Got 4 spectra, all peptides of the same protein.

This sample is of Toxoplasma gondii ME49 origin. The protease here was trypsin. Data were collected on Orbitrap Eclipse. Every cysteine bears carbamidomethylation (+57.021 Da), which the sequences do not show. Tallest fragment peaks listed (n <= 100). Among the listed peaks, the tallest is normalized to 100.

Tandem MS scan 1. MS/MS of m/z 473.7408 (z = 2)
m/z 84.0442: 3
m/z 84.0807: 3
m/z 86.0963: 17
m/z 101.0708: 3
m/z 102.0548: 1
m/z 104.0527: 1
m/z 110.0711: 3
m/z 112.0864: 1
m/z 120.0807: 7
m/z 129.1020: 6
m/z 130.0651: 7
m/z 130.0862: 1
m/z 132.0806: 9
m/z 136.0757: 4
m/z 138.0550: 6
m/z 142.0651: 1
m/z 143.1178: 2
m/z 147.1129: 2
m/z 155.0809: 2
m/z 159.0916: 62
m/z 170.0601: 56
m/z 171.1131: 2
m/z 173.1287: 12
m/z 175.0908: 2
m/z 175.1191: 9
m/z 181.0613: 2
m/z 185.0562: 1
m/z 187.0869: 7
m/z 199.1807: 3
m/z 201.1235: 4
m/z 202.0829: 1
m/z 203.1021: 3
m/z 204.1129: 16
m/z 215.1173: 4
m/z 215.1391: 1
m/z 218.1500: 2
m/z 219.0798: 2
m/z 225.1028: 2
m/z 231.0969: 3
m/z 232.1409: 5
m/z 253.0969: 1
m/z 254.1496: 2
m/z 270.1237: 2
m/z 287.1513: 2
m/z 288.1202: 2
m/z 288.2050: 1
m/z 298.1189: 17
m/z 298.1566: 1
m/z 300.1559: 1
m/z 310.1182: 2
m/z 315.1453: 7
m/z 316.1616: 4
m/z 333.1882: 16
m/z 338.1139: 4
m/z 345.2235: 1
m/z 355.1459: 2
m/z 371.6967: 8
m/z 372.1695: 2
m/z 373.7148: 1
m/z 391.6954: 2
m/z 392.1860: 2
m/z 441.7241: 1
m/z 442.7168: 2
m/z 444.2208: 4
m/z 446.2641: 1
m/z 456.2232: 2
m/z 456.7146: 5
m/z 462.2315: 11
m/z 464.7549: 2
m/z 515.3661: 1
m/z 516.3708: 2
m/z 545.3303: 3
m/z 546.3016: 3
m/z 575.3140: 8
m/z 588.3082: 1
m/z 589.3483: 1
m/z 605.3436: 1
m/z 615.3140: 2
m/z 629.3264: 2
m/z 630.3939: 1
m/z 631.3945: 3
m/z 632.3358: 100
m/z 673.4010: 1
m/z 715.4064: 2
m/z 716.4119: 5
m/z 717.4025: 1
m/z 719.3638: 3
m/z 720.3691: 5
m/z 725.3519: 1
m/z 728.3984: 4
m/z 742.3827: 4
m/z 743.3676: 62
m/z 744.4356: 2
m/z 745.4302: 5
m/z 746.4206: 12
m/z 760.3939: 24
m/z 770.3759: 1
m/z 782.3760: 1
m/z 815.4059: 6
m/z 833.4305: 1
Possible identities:
* WQGIETGR - 0.99
Fragment matches: y1 +R at 175.1191 | y2 +G at 232.1409 | y3 +T at 333.1882 | y4 +E at 462.2315 | y5 +I at 575.3140 | y6 +G at 632.3358 | y7 +Q at 760.3939 | b2 +WQ at 315.1453 | b3 +G at 372.1695 | y2-NH3 at 215.1173 | y3-NH3 at 316.1616 | y4-H2O at 444.2208 | y6-NH3 at 615.3140 | y7-H2O at 742.3827 | y7-NH3 at 743.3676 | y7-H2O²⁺ at 371.6967 | b2-NH3 at 298.1189 | a2 at 287.1513 | int(GI-CO) at 143.1178 | int(GI) at 171.1131 | int(ET-CO) at 203.1021 | int(ET) at 231.0969 | int(ETG) at 288.1202 | int(GIE) at 300.1559 | E-H2O immonium at 84.0442 | L/I immonium at 86.0963 | Q immonium at 101.0708 | E immonium at 102.0548 | R-NH3 immonium at 112.0864 | W immonium at 159.0916

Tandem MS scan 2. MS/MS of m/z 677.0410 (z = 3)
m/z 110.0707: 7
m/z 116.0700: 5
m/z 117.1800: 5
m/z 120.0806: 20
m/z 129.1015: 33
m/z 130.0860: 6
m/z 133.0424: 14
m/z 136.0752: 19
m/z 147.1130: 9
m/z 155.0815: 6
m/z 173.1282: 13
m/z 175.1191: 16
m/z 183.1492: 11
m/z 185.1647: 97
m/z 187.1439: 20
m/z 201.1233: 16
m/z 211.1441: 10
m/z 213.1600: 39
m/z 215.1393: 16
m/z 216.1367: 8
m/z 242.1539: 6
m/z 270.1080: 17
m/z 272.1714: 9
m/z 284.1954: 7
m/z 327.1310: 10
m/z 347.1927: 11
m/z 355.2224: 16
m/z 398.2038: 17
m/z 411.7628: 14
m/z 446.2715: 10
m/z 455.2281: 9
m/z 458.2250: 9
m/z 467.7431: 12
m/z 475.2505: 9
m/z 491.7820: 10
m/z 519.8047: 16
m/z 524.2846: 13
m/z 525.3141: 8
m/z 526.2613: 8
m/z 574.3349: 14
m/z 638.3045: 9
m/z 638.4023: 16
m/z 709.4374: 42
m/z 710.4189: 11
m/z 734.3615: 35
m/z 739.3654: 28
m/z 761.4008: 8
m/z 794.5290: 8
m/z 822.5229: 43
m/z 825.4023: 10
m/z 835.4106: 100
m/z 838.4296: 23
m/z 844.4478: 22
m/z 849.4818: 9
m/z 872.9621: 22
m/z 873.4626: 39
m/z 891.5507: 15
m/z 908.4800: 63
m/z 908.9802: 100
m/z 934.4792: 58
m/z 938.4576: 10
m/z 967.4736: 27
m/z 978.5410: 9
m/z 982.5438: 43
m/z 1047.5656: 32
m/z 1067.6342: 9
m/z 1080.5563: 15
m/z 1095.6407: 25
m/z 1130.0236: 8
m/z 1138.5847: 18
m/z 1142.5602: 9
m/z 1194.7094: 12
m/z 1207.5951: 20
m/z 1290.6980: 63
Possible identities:
* RLPASLALCLVTCSSKPR - 0.99
Fragment matches: y1 +R at 175.1191 | y2 +P at 272.1714 | y5 +SSK at 574.3349 | y6 +C at 734.3615 | y7 +T at 835.4106 | y8 +V at 934.4792 | y8²⁺ at 467.7431 | y9 +L at 1047.5656 | y9²⁺ at 524.2846 | y10 +C at 1207.5951 | b5 at 525.3141 | b6 +L at 638.4023 | b7 +A at 709.4374 | b7²⁺ at 355.2224 | b8 +L at 822.5229 | b8²⁺ at 411.7628 | b9 +C at 982.5438 | b9²⁺ at 491.7820 | b10 +L at 1095.6407 | b11 +V at 1194.7094 | a8 at 794.5290 | C(cam) immonium at 133.0424

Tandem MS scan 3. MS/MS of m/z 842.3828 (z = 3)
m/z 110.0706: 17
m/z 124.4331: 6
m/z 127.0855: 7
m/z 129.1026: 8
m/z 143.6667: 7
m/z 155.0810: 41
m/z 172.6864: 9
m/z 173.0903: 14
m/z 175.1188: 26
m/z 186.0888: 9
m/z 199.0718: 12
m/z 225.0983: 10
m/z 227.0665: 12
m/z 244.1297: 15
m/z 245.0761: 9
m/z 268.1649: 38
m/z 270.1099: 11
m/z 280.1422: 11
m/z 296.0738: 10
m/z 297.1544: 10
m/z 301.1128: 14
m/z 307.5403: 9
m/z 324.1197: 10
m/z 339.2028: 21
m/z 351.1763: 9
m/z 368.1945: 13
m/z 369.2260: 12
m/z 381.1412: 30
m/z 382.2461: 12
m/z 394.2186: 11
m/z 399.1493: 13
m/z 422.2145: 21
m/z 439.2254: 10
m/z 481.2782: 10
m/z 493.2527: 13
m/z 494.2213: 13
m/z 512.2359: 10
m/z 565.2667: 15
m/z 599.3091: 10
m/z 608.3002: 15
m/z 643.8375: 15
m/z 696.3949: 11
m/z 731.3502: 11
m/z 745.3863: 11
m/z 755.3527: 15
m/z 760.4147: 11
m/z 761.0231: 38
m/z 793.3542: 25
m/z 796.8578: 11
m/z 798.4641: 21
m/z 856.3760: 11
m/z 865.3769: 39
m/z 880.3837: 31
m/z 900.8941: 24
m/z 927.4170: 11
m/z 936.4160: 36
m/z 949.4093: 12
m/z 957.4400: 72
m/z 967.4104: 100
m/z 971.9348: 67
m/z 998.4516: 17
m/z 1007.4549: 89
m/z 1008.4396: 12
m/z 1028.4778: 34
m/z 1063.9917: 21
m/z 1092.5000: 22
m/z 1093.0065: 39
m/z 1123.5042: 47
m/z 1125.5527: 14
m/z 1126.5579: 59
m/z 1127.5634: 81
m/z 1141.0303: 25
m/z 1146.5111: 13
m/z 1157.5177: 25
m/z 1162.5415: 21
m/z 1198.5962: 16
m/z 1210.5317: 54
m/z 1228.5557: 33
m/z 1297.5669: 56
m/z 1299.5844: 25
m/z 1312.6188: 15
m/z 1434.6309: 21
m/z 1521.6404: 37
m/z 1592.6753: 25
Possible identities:
* EDPGLAAAAHASHSSGVSSSENNSSR - 0.99
Fragment matches: y1 +R at 175.1188 | y7 at 793.3542 | y8 +S at 880.3837 | y9 +S at 967.4104 | y11 +GV at 1123.5042 | y12 +S at 1210.5317 | y13 +S at 1297.5669 | y14 +H at 1434.6309 | y15 +S at 1521.6404 | y16 +A at 1592.6753 | y16²⁺ at 796.8578 | y17²⁺ +H at 865.3769 | y18²⁺ +A at 900.8941 | y19²⁺ +A at 936.4160 | y20²⁺ +A at 971.9348 | y21²⁺ +A at 1007.4549 | y22²⁺ +L at 1063.9917 | y23²⁺ +G at 1092.5000 | y24²⁺ +P at 1141.0303 | y24³⁺ at 761.0231 | b2 +ED at 245.0761 | b4 +PG at 399.1493 | b5 +L at 512.2359 | b13 at 1228.5557 | y9-H2O at 949.4093 | y17-H2O²⁺ at 856.3760 | y19-H2O²⁺ at 927.4170 | y21-H2O²⁺ at 998.4516 | b2-H2O at 227.0665 | b3-H2O at 324.1197 | b4-H2O at 381.1412 | b5-H2O at 494.2213 | b6-H2O at 565.2667 | int(PG-CO) at 127.0855 | int(PG) at 155.0810 | int(SH) at 225.0983 | int(SGV) at 244.1297 | int(PGL) at 268.1649 | int(DPG) at 270.1099 | int(AAH) at 280.1422 | int(PGLA) at 339.2028 | int(AAAH) at 351.1763 | int(PGLAAA) at 481.2782 | H immonium at 110.0706 | y23²⁺+i at 1093.0065

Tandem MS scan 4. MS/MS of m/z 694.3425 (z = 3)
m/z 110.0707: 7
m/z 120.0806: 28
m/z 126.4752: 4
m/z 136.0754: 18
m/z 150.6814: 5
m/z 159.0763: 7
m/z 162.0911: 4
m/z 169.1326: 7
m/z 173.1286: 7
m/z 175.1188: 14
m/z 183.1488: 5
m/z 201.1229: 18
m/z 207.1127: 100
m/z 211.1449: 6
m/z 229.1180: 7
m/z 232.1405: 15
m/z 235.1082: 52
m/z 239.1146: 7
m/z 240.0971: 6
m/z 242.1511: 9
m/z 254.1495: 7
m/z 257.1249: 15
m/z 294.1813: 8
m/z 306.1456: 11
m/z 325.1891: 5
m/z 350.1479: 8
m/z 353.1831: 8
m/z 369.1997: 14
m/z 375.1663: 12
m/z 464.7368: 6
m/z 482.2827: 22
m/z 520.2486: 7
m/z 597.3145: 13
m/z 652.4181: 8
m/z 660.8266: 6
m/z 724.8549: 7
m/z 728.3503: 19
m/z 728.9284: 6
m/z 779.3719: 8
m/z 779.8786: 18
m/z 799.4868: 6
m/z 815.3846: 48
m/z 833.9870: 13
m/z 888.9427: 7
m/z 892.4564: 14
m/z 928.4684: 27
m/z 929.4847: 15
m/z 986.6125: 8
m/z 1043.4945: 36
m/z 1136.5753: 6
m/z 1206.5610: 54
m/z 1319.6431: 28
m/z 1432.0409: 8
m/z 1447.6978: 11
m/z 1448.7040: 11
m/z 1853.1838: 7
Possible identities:
* SFASLQQLYDLSMDIHGR - 0.99
Fragment matches: y1 +R at 175.1188 | y2 +G at 232.1405 | y3 +H at 369.1997 | y4 +I at 482.2827 | y5 +D at 597.3145 | y6 +M at 728.3503 | y7 +S at 815.3846 | y8 +L at 928.4684 | y8²⁺ at 464.7368 | y9 +D at 1043.4945 | y10 +Y at 1206.5610 | y11 +L at 1319.6431 | y12 +Q at 1447.6978 | b2 +SF at 235.1082 | b3 +A at 306.1456 | y13-H2O²⁺ at 779.3719 | b4-H2O at 375.1663 | a2 at 207.1127 | int(AS) at 159.0763 | int(SL-CO) at 173.1286 | int(SL) at 201.1229 | int(DL) at 229.1180 | int(LQ) at 242.1511 | int(QQ) at 257.1249 | H immonium at 110.0707 | F immonium at 120.0806 | Y immonium at 136.0754 | y12+i at 1448.7040

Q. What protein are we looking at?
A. RNA cytidine acetyltransferase (TGME49_218610, S8EUM7).

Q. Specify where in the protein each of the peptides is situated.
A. SFASLQQLYDLSMDIHGR (152-169), EDPGLAAAAHASHSSGVSSSENNSSR (395-420), WQGIETGR (910-917), RLPASLALCLVTCSSKPR (952-969).

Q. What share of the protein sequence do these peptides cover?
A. Covered: 70 of 1247 residues = 6%.